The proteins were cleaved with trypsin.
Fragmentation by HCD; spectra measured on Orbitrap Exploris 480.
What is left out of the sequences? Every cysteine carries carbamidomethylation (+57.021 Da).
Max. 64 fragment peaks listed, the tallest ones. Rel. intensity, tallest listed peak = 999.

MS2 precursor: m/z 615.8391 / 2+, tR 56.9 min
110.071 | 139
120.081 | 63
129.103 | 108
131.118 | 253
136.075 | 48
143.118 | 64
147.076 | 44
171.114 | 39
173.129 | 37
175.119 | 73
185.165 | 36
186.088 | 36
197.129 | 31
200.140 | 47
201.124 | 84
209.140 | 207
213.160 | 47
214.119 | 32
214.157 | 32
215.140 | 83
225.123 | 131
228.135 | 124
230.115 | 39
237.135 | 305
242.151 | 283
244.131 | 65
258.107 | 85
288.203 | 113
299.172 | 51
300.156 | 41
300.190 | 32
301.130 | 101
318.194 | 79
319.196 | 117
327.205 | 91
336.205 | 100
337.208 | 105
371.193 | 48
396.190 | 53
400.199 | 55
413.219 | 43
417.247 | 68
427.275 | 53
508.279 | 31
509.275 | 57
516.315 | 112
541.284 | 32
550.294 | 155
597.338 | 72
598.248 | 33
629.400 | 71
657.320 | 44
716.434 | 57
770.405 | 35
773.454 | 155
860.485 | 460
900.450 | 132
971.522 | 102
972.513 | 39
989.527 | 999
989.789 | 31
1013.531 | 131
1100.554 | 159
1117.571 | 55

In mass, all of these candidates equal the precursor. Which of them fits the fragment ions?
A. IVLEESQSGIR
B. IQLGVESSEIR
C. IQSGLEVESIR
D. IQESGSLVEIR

Choice D, IQESGSLVEIR.

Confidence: secure
Matched peaks: 989.527 (y9), 860.485 (y8), 242.151 (b2), 1100.554 (y10-NH3), 773.454 (y7), 550.294 (y10-H2O^2+), 225.123 (b2-NH3), 288.203 (y2), 516.315 (y4), 971.522 (y9-H2O), 258.107 (QE internal), 201.124 (SL internal), 175.119 (y1), 629.400 (y5), 417.247 (y3), 716.434 (y6), 371.193 (b3), 213.160 (LV internal), 230.115 (QE-CO internal), 173.129 (SL-CO internal), 185.165 (LV-CO internal), 214.157 (a2), 300.190 (SLV internal)